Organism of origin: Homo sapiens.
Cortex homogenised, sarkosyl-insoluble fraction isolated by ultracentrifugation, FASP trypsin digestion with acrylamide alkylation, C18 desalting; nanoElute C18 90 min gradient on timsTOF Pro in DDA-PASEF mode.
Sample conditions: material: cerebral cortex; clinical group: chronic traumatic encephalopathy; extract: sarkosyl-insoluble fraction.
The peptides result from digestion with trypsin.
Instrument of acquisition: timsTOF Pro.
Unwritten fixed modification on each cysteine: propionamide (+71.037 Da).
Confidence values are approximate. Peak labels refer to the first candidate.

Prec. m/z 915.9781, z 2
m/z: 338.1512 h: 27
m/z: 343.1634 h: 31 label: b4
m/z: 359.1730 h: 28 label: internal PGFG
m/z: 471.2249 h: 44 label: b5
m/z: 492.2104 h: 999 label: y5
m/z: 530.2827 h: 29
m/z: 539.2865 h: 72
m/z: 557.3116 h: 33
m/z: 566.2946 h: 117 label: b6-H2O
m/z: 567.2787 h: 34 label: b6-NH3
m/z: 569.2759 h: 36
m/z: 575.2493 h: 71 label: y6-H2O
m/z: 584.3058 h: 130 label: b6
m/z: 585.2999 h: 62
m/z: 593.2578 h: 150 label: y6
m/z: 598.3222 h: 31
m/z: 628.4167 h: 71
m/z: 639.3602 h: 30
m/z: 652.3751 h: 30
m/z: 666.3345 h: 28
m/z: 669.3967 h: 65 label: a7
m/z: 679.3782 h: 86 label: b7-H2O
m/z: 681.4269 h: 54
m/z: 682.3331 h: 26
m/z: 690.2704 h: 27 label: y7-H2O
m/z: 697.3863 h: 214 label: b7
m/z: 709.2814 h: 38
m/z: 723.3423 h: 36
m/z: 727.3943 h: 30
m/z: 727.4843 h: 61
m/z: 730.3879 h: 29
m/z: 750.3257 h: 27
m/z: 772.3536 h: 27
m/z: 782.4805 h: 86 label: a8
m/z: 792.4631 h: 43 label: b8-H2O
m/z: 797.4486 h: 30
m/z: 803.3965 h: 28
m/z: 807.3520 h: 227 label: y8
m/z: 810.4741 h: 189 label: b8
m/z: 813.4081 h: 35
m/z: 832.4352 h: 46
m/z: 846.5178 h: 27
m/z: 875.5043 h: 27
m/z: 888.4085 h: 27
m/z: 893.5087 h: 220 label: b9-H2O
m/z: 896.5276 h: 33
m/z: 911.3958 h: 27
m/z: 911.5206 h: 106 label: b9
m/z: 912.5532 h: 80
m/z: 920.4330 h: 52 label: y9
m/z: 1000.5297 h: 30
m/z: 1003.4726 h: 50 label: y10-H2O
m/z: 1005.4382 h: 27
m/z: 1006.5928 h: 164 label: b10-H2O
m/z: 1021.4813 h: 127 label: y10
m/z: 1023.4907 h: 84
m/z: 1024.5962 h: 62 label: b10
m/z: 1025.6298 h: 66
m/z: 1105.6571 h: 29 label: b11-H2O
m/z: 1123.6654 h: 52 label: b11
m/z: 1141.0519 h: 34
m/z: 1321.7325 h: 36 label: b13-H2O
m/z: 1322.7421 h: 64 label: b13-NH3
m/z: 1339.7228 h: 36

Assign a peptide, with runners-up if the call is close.
EGGVQLLLTIVDTPGFGD 99%

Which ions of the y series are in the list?
y5, y6, y8, y9 and y10.

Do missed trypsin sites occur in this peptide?
It has none.

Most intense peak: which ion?
The peak at m/z 492.2104 is the ion y5, which here means the last 5 residues (PGFGD), charge 1+.